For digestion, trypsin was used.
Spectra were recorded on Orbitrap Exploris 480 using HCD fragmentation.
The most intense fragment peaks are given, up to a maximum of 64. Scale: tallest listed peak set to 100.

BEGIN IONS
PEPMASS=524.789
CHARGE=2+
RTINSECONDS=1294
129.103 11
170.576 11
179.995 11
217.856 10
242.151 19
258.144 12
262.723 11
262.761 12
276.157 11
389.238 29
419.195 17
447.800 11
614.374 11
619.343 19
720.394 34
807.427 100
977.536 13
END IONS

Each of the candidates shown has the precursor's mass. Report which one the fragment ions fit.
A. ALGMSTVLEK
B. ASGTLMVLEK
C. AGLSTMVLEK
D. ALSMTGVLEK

C, peptide AGLSTMVLEK.

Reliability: 99%
Peak identities:
| m/z | ion |
|---|---|
| 276.16 | y2 |
| 389.24 | y3 |
| 619.34 | y5 |
| 720.39 | y6 |
| 807.43 | y7 |
| 977.54 | y9 |
| 242.15 | b3 |
| 129.10 | y1-H2O |
| 258.14 | y2-H2O |
| 419.20 | int. STMV |